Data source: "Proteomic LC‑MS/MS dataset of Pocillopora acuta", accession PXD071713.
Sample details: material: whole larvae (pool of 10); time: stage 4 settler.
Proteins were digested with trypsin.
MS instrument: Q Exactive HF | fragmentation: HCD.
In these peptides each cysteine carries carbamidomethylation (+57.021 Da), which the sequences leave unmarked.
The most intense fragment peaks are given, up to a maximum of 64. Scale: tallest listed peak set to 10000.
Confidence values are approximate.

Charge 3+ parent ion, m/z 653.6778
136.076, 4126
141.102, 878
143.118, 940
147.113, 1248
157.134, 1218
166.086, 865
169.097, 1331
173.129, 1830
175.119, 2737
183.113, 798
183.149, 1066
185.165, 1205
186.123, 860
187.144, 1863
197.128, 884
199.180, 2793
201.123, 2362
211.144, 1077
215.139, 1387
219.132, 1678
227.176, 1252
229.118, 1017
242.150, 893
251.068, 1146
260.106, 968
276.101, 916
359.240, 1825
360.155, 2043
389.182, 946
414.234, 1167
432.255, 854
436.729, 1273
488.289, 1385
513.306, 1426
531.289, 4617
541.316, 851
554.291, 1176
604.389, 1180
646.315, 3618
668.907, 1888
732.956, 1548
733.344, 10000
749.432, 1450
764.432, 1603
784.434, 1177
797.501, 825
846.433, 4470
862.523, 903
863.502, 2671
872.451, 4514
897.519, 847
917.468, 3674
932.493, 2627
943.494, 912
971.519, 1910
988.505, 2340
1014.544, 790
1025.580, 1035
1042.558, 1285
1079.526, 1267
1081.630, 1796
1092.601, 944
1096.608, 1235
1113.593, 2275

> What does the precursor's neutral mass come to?
Result 1958.012 Da; calc: (m/z − 1.00728) × 3.

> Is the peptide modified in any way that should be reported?
Modifications to report: none.

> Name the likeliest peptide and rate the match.
VKGDLPFDVAALSDGDLAR (secure)

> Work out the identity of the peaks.
int. LS-CO = 173.129, y1 = 175.119, int. LS-H2O = 183.113, int. KG = 186.123, int. LS = 201.123, b2-NH3 = 211.144, int. DL = 229.118, int. VAA = 242.150, y3 = 359.240, int. PFD = 360.155, int. KGDL = 414.234, b8^2 = 436.729, b5 = 513.306, y5 = 531.289, y6 = 646.315, y7 = 733.344, y8 = 846.433, b8 = 872.451, y9 = 917.468, b9 = 971.519, y10 = 988.505, b10 = 1042.558, b11 = 1113.593

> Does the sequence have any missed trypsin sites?
1, on the C-terminal side of K2.

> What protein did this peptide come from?
LEM domain-containing protein (pdam_00013707, A0A3M6V778, Pocillopora damicornis), residues 17 to 35 (not unique: other genes encoding it, 1).

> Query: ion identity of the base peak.
The annotation at m/z 733.344 is y7, which stands for the last 7 residues (SDGDLAR), charge 1+.

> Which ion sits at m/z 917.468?
m/z 917.468 is due to y9, that is, the last 9 residues (ALSDGDLAR), charge 1+.